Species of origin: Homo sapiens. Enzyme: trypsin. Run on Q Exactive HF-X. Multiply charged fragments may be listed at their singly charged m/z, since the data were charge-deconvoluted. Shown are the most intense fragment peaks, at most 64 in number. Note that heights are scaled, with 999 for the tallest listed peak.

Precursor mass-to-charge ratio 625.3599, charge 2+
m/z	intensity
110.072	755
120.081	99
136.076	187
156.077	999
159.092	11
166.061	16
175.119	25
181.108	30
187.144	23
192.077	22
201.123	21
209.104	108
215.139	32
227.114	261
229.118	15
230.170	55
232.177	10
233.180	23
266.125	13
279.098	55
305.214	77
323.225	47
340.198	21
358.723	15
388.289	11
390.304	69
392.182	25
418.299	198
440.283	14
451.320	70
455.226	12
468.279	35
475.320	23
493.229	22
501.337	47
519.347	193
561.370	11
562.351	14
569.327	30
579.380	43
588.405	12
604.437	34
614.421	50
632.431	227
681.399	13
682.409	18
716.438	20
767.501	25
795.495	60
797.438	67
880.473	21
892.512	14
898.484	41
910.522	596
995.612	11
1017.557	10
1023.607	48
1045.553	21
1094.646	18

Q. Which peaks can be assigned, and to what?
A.
156.077 → y1
227.114 → y2
340.198 → y3
455.226 → y4
418.299 → b1
519.347 → b2
632.431 → b3
795.495 → b4
910.522 → b5
1023.607 → b6
1094.646 → b7
209.104 → y2-H2O
501.337 → b2-H2O
614.421 → b3-H2O
892.512 → b5-H2O
390.304 → a1
604.437 → a3
767.501 → a4
995.612 → a6
187.144 → internal-TL-CO
201.123 → internal-DI-CO
215.139 → internal-TL
229.118 → internal-DI
279.098 → internal-YD
392.182 → internal-LYD
493.229 → internal-TLYD
110.072 → imm. H
136.076 → imm. Y
305.214 → whole tag

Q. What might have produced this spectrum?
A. (tmtpro)-LTLYDIAH
Confidence: very strong
Competing matches: none found